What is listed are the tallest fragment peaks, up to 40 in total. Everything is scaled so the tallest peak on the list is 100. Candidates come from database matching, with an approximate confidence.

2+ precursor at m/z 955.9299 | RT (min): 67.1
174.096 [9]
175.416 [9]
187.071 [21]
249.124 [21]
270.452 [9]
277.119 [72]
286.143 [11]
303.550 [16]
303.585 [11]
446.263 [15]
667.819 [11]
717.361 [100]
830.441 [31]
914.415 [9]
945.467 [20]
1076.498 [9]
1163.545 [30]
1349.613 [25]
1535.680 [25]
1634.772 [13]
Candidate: FEVGEGESMDLPC[Propionamide]GLEK (firm, 99%)
Chemical formula: C81H127N19O30S2 | Calculated mass: 1909.8438 Da | Matched intensity: 84% | Taxon: Bos taurus | Neutral mass: 1909.845 Da | Residues the ladder does not order: F1-E2, G4-E5, G6-E7, P12-C13, G14-K17
Fragment assignments: 446.263 -> y4 | 717.361 -> y6 | 830.441 -> y7 | 945.467 -> y8 | 1076.498 -> y9 | 1163.545 -> y10 | 1349.613 -> y12 | 1535.680 -> y14 | 1634.772 -> y15 | 277.119 -> b2 | 249.124 -> a2 | 187.071 -> internal GE | 286.143 -> internal EVG

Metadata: Species sampled: Bos taurus. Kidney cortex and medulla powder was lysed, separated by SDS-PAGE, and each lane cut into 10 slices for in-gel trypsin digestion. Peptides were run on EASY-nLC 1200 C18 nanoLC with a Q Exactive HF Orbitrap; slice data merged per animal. Experimental condition: strain: German Holstein; material: kidney cortex and medulla; medium: total mixed ration, 15% crude protein. Enzymatic digestion was performed using trypsin. The experiment used Q Exactive HF as its mass spectrometer.